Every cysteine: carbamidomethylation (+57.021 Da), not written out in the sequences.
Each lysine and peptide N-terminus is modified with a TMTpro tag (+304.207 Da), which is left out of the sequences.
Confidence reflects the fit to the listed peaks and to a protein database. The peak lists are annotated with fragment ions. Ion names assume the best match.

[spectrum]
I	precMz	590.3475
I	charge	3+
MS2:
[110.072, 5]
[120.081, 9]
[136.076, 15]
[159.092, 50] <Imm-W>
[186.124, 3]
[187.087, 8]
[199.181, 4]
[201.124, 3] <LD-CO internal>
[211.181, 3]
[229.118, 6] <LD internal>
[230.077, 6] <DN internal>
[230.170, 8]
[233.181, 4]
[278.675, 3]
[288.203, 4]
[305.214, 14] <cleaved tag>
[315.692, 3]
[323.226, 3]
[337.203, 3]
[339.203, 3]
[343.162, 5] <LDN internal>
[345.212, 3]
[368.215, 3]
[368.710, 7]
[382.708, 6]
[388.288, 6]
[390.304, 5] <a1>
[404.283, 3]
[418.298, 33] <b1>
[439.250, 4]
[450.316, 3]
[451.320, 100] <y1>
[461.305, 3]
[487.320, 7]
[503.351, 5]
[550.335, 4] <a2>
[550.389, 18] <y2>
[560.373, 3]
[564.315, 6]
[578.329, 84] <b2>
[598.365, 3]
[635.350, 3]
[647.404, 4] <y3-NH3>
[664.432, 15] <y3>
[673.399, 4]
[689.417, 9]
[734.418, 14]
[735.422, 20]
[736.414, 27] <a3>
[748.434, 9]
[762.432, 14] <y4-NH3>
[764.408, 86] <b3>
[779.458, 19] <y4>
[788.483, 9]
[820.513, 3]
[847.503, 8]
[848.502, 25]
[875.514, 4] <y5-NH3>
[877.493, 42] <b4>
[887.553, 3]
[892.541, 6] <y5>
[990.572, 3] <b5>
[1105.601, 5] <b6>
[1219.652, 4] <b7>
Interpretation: LCWLLDNVK (secure)
Theoretical neutral mass: 1768.0203 Da | Error: +0.2 ppm | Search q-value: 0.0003 | Protein: glycerol kinase (GK, A0A9F5MTR4) | Protein positions: 153-161 | Species: Python bivittatus | Observed mass: 1768.021 Da | Stretches of unproven order: none

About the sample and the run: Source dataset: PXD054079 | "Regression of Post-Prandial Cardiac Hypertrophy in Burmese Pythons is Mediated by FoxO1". Sample organism: Python bivittatus. Conditions of this sample: material: heart ventricle tissue; mixed: pooled feeding timepoints (TMT multiplex). Digestion enzyme: trypsin. Source instrument: Q Exactive HF-X. Fragment m/z values are singly charged equivalents where a charge could be assigned, and as recorded otherwise.